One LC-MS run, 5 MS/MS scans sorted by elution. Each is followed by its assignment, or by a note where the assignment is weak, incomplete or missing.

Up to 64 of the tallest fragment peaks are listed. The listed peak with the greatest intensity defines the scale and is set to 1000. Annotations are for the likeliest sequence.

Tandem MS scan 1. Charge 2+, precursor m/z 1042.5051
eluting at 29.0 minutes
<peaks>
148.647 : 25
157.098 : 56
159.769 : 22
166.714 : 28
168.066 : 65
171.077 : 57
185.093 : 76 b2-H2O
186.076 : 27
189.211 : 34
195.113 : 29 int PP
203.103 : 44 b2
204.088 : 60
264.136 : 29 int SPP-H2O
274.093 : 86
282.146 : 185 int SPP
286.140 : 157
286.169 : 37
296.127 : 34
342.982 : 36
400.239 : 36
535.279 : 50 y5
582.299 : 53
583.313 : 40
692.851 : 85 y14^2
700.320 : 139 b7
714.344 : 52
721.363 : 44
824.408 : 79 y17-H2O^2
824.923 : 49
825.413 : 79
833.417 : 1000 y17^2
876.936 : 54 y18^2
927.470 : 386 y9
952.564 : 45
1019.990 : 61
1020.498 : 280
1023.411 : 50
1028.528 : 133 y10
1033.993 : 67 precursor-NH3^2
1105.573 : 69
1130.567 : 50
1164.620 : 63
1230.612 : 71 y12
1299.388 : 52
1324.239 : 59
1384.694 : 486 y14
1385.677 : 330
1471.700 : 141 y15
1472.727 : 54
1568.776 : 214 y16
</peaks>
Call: TTESPPSPGTTTPGHTTATSR
Estimated confidence: near certain, 99%

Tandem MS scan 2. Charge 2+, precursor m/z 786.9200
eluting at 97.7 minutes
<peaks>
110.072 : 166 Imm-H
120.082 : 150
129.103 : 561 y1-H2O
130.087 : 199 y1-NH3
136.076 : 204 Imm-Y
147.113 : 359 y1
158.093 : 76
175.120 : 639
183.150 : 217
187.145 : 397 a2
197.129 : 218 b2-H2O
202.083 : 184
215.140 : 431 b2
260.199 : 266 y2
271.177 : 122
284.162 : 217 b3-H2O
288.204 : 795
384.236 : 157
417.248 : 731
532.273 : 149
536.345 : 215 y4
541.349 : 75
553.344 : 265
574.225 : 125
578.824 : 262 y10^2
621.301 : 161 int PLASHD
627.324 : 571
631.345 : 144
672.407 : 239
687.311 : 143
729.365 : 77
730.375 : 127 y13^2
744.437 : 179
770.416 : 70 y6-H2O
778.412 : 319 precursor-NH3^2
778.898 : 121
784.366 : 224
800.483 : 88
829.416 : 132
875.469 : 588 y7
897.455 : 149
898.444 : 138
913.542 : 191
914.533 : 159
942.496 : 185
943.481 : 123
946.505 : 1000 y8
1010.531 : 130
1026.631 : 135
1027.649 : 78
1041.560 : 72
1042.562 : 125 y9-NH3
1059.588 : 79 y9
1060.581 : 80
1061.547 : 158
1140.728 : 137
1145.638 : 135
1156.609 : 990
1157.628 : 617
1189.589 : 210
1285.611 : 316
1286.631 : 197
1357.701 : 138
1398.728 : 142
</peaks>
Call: LTSN(+0.98)PLASHDYILK
Estimated confidence: near certain, 98%
Probable second peptide in the scan: LNRQDAMLVDELR (2+, m/z 786.91): y1 175.120, y2 288.204, b3 384.236, y3 417.248, y4 532.273, b5 627.324, y5 631.345, b9 1041.560, y10 1189.589

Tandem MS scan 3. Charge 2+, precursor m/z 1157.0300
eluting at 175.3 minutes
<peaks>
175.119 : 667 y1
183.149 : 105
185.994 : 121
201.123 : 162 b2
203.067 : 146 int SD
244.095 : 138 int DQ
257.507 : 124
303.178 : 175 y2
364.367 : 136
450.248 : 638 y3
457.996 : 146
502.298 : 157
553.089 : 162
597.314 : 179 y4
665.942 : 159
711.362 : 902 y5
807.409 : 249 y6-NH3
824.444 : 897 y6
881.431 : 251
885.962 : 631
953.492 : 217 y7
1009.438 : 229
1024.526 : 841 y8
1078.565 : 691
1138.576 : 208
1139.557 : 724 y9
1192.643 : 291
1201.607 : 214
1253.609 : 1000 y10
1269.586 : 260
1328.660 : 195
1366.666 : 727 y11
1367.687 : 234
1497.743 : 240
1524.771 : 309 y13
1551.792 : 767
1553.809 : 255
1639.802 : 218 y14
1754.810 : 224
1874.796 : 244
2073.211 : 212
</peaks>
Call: ISDQDNDGTLNDAELNFFQR isolated at M+1
Estimated confidence: toss-up, 55%
Alternative assignments: ISDQDN(+0.98)DGTLNDAELNFFQR, long shot, 35%

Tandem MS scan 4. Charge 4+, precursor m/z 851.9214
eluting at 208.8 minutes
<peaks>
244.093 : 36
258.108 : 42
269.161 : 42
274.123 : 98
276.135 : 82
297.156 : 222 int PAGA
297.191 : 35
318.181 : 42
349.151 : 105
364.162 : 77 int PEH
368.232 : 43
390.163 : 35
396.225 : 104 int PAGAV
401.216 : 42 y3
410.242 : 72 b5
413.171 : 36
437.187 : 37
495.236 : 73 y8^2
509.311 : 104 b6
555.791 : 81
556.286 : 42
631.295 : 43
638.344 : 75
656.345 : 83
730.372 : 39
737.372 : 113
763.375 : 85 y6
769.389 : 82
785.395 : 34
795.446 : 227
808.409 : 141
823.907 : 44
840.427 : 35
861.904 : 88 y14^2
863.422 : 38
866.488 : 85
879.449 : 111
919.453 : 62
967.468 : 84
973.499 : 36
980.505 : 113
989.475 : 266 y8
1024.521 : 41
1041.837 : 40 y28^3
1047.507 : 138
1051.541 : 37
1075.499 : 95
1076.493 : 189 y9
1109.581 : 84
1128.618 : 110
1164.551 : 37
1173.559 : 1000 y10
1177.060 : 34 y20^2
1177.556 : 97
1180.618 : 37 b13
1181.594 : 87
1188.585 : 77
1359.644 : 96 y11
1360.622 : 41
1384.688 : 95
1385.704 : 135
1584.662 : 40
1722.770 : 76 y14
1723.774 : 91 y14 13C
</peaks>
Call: IPAGAVLEMAVGALHHDPEHWPSPETFNPER
Estimated confidence: very likely, 90%

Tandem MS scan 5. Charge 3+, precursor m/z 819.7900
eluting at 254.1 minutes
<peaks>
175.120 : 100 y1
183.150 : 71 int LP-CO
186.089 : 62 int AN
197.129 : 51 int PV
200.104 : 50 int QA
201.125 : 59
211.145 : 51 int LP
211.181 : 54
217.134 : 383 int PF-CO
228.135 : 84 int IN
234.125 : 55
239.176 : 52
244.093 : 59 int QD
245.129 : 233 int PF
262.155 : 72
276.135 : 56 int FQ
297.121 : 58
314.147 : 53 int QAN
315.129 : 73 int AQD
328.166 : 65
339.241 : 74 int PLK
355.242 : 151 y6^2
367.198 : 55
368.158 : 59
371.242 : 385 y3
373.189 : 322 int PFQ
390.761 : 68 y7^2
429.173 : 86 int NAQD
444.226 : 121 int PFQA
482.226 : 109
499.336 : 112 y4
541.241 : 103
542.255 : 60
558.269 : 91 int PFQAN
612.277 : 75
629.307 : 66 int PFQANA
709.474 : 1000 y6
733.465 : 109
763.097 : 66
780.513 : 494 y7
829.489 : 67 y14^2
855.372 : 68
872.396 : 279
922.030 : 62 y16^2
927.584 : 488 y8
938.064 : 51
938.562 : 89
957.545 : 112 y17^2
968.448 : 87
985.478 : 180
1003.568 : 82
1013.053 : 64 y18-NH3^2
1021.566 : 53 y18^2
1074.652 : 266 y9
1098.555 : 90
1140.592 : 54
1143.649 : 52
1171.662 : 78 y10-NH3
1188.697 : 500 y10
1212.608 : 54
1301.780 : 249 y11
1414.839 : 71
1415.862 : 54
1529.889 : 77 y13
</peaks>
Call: GLPFQANAQDIINFFAPLKPVR isolated at M+1
Estimated confidence: very likely, 90%

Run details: The sample is from Homo sapiens. Sample conditions: material: colon mucosa biopsy (sigmoid); clinical group: ulcerative colitis (non-inflamed tissue); method: nanoLC C18, Q Exactive Plus, positive DDA, label-free. Enzymatic digestion was performed using trypsin. Fragmentation technique: HCD.